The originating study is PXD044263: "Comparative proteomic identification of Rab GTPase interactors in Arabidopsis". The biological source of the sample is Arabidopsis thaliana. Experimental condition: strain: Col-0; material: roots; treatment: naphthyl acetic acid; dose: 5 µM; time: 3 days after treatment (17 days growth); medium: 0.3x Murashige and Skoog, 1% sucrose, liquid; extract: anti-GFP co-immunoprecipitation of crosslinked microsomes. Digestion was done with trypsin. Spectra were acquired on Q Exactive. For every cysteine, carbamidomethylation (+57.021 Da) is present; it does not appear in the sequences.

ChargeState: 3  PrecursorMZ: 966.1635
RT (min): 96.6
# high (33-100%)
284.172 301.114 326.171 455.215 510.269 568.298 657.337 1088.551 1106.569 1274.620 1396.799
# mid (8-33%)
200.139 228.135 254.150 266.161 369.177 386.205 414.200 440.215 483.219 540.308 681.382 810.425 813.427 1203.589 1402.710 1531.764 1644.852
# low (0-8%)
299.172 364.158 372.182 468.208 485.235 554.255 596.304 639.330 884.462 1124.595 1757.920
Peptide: DANLASIPVEELIEKADGFAGVFPEHK - 0.99
PTMs: none | Formula: C131H202N32O42 | Calculated mass: 2895.4654 Da | Explained intensity: 85% | Stretches of unproven order: D1-N3, S6-I7, P8-E11, G18-F19, G21-V22, P24-E25, H26-K27
Annotation: [(200.139, "int KA"), (228.135, "int NL"), (266.161, "y2-H2O"), (284.172, "y2"), (299.172, "int ANL"), (301.114, "b3"), (326.171, "int PVE"), (386.205, "a4"), (414.200, "b4"), (455.215, "int PVEE"), (468.208, "b5-NH3"), (485.235, "b5"), (510.269, "y4"), (554.255, "b6-H2O"), (568.298, "int PVEEL"), (639.330, "y5-H2O"), (657.337, "y5"), (681.382, "int PVEELI"), (813.427, "y7"), (884.462, "y8"), (1088.551, "y10"), (1106.569, "y20²⁺"), (1203.589, "y11"), (1274.620, "y12"), (1402.710, "y13"), (1531.764, "y14"), (1644.852, "y15"), (1757.920, "y16")]